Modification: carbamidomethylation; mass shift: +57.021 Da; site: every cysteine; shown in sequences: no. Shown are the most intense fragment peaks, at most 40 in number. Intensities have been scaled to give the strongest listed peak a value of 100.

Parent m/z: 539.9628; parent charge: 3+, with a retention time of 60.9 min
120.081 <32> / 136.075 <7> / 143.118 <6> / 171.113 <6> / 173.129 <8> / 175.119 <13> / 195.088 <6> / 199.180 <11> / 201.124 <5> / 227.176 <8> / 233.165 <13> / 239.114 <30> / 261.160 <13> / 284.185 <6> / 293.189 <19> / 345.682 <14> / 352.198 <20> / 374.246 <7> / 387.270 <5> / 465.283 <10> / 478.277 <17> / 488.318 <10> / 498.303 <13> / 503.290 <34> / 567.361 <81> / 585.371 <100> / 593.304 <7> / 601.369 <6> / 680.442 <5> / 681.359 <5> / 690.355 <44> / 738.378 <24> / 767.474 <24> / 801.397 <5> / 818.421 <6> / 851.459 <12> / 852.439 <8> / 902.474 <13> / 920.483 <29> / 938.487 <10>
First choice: FLILNAQQPDGVFR
Match probability: 0.99
Mods: none
Elemental formula: C75H116N20O20
Explained intensity: 25%
Observed mass: 1616.867 Da
Order taken from the database: F1-L2, L4-N5, A6-Q7, G11-F13
Matched peaks: 690.355 [y_6], 120.081 [Imm-F], 478.277 [y_4], 345.682 [y_6++], 261.160 [b_2], 175.119 [y_1], 233.165 [a_2], 374.246 [b_3], 593.304 [y_5], 818.421 [y_7], 601.369 [b_5]

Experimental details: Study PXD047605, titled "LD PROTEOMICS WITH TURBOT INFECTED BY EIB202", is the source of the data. The sample comes from Scophthalmus maximus. Experimental condition: material: liver lipid droplets; time: 48 hours post-injection; treatment: PBS injection (control). The peptides result from digestion with trypsin. Recorded with HCD fragmentation (instrument: Q Exactive HF).